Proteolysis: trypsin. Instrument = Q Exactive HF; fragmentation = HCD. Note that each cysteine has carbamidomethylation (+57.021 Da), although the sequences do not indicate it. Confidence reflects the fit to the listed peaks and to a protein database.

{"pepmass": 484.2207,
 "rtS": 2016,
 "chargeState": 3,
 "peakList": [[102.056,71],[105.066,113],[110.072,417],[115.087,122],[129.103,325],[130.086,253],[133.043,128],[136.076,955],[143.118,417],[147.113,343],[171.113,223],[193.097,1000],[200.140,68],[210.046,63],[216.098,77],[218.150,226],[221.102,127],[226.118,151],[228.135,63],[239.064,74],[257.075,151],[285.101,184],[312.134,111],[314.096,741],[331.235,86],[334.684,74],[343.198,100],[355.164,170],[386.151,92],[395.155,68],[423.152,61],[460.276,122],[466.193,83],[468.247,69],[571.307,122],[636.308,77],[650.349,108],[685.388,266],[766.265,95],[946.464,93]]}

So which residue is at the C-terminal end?
Lysine, i.e. K.

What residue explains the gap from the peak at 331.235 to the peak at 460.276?
The step is 129.041; glutamate (E) has residue mass 129.043 and matches it.

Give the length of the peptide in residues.
12 residues.

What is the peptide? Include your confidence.
GYM(+15.99)HTCPQELAK
Match probability: 0.99

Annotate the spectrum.
ion	m/z
imm E	102.056
imm H	110.072
y1-H2O+	129.103
y1-NH3+	130.086
imm C(cam)	133.043
imm Y	136.076
y1+	147.113
a2+	193.097
y2-H2O+	200.140
y2+	218.150
internal-PQ	226.118
internal-M(+15.99)H	285.101
y3+	331.235
y6-NH3++	334.684
y6++	343.198
internal-PQE	355.164
internal-M(+15.99)HT	386.151
b7-H2O++	423.152
y4+	460.276
internal-PQEL	468.247
y5-NH3+	571.307
y6+	685.388
b6+	766.265
y8+	946.464

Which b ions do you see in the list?
b6.